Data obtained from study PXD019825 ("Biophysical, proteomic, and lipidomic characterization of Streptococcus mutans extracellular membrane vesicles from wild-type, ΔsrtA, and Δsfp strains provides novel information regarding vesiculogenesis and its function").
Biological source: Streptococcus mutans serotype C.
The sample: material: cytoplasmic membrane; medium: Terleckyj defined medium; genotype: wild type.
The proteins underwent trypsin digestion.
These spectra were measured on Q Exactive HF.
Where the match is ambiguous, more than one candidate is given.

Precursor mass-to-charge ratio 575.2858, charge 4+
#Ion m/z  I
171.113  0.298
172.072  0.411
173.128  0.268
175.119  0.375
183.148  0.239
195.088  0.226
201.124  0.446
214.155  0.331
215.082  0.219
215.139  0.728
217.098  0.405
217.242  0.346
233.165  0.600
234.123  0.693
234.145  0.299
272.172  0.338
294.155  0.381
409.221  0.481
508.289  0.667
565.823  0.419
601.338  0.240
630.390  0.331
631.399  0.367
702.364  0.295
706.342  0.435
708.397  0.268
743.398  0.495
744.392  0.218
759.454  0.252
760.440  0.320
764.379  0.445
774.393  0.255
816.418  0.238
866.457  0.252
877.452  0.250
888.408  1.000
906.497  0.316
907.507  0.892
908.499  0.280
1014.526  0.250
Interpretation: NFGNAYDIFKNHIDNSTLSK [good]
PTMs: none
Precursor mass error: +2.8 ppm
Intensity explained: 16%
Source protein: Acetyltransferase (IGS65_007985, A0AAX1K1P1)
Organism: Streptococcus mutans
Neutral mass: 2297.114 Da
Residues the ladder does not order: N1-Y6, D7-I8, F9-N11, D14-L18, S19-K20
Marked peaks: a2 (234.123), y2 (234.145), y12++ (702.364), y7 (764.379), y14++ (816.418), y8 (877.452), y9 (1014.526)